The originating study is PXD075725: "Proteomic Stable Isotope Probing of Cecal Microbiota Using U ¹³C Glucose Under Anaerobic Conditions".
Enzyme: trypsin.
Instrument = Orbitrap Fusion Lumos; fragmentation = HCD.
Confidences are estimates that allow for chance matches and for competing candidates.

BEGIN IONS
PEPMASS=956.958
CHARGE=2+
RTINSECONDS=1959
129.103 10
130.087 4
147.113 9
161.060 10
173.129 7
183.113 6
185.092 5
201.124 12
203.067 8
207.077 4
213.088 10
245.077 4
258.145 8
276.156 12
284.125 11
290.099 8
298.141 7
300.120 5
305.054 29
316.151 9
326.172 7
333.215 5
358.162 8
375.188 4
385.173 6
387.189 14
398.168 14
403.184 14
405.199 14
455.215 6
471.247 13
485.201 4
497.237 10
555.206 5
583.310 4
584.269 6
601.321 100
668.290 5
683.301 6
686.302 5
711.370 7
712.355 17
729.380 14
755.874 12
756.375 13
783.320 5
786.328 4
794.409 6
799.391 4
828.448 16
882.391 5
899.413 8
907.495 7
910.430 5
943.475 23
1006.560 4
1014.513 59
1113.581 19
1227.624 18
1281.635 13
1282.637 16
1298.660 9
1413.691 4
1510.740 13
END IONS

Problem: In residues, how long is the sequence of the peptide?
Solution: The peptide has 18 residues.

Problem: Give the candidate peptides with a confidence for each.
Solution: LSDSPDANVADVQPVEEK
Probability correct: 99%

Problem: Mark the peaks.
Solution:
147.113 y1
276.156 y2
405.199 y3
601.321 y5
729.380 y6
828.448 y7
943.475 y8
1014.513 y9
1113.581 y10
1227.624 y11
1298.660 y12
1413.691 y13
1510.740 y14
755.874 y14++
799.391 y15++
201.124 b2
316.151 b3
403.184 b4
686.302 b7
899.413 b9
129.103 y1-H2O
130.087 y1-NH3
258.145 y2-H2O
387.189 y3-H2O
583.310 y5-H2O
711.370 y6-H2O
712.355 y6-NH3
1281.635 y12-NH3
183.113 b2-H2O
298.141 b3-H2O
385.173 b4-H2O
668.290 b7-H2O
783.320 b8-NH3
882.391 b9-NH3
173.129 a2
375.188 a4
185.092 int SP
203.067 int SD
213.088 int PD
284.125 int PDA
290.099 int SDS
300.120 int DSP
326.172 int PVE
358.162 int VEE
398.168 int PDAN
455.215 int PVEE
497.237 int PDANV
756.375 y14++ 13C
1282.637 y12-NH3 13C